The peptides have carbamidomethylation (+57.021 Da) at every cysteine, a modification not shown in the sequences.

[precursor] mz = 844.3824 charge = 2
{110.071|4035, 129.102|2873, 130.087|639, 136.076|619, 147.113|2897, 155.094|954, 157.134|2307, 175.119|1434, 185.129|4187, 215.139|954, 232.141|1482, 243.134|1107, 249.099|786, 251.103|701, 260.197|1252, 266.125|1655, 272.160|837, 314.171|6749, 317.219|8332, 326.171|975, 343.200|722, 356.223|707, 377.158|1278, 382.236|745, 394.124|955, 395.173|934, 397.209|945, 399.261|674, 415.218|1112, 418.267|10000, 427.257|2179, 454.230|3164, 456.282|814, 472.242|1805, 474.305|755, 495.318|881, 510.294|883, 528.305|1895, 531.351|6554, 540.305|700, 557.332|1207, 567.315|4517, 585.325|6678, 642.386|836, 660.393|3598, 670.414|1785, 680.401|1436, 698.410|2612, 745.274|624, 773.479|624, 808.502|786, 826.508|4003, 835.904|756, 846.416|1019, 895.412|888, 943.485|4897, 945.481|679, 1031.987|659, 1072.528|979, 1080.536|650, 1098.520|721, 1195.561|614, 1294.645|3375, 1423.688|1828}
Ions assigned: y1 (175.119), y4 (474.305), y8 (846.416), y9 (943.485), y9 2+ (472.242), y10 (1080.536), y11 (1195.561), y12 (1294.645), b3 (394.124), b6 (745.274), a2 (251.103), imm. H (110.071), imm. Y (136.076)
Plausible peptides: {"DYDVDHPGEADSVLR": "99%"}
Mods: none
Elemental formula: C71H106N20O28
Monoisotopic mass: 1686.7485 Da
Matched intensity: 17%
Bonds covered: 7 of 14
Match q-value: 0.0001
Source protein: SURP and G-patch domain-containing protein 2 (SUGP2, Q8IX01)
Residues: 190-204
Protein's organism: Homo sapiens

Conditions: The biological source of the sample is Homo sapiens. Proteins were digested with trypsin. Instrument of acquisition: Q Exactive HF.